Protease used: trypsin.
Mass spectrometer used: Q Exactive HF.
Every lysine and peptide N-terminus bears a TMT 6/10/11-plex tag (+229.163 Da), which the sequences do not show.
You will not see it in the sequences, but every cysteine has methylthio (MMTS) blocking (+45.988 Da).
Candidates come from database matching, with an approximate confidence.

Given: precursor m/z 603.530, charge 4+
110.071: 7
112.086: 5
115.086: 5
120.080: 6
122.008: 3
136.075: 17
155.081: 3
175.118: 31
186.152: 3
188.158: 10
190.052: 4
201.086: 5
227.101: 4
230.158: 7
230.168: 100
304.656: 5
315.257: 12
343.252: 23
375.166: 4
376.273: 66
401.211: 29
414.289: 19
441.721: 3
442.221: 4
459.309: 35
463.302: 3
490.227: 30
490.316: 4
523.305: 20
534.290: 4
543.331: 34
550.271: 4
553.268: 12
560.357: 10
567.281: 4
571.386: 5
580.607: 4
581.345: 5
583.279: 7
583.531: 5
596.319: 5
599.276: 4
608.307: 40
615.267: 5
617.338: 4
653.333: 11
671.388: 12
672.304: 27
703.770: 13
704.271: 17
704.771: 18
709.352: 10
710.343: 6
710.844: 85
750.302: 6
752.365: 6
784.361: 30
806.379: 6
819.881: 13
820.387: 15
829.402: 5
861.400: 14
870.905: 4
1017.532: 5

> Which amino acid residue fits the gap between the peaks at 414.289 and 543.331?
Gap: 129.042 | Match: glutamate (E) | Residue mass: 129.043

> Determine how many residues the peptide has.
16 residues in total.

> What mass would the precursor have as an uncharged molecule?
That works out to 2410.091 Da: (m/z − 1.00728) × 4.

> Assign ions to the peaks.
376.273 [y1 +K], 523.305 [y2 +M[+15.9949]], 672.304 [y3 +C], 343.252 [b1 +L], 414.289 [b2 +A], 543.331 [b3 +E], 671.388 [b4 +Q], 653.333 [b9²⁺], 710.844 [b10²⁺ +D], 784.361 [b11²⁺ +M[+15.9949]], 819.881 [b12²⁺ +A], 459.309 [y2-CH4SO], 608.307 [y3-CH4SO], 709.352 [y4-CH4SO], 861.400 [b13-H2O²⁺], 315.257 [a1], 599.276 [precursor-NH3⁴⁺], 201.086 [int AE], 112.086 [imm(R-NH3)], 136.075 [imm(Y)], 230.168 [cleaved tag], 820.387 [b12²⁺ iso1]

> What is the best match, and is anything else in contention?
* LAEQAERYDDM[+15.9949]ATCM[+15.9949]K, probability 0.99

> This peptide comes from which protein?
14-3-3 protein theta (Ywhaq, P68254, Mus musculus), residues 12 to 27 (not unique: other genes encoding it, 1).

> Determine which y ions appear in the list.
y1, y2 and y3.